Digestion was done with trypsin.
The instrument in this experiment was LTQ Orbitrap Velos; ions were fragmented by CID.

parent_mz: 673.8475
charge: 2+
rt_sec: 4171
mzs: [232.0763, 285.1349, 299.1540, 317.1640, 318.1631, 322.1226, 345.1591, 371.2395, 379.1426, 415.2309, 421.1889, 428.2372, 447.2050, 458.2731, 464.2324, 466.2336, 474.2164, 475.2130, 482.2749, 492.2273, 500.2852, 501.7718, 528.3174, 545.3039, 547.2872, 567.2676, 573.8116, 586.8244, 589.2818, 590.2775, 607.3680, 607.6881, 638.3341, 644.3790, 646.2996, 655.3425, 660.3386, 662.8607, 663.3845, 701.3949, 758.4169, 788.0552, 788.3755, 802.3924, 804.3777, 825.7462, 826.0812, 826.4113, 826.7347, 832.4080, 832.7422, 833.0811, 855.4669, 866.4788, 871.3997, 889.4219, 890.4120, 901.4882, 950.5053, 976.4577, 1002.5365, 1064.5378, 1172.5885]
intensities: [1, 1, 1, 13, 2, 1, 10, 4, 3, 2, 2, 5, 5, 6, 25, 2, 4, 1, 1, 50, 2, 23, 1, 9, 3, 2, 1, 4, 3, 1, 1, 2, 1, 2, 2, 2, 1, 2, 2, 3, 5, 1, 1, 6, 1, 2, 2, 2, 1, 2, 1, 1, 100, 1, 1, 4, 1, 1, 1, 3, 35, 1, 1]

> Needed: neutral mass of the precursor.
1345.680 Da, found by subtracting 1.00728 from the m/z and multiplying the difference by 2.

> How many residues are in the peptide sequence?
It contains 14 residues.

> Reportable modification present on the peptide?
The answer is no.

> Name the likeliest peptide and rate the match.
ACGIFPGGVSSPVR
Confidence in the match: 99%

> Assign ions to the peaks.
232.08 -> b3 | 317.16 -> a4 | 345.16 -> b4 | 371.24 -> y3 | 415.23 -> internal GIFP | 421.19 -> internal CGIF | 428.24 -> y9++ | 458.27 -> y4 | 464.23 -> a5 | 474.22 -> b5-H2O | 492.23 -> b5 | 501.77 -> y10++ | 545.30 -> y5 | 586.82 -> y12++ | 589.28 -> b6 | 638.33 -> y13++ | 644.38 -> y6 | 646.30 -> b7 | 701.39 -> y7 | 758.42 -> y8 | 802.39 -> b9 | 855.47 -> y9 | 889.42 -> b10 | 976.46 -> b11 | 1002.54 -> y10 | 1172.59 -> b13

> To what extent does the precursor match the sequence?
m/z calculated: 673.8479. Resulting error: -0.6 ppm.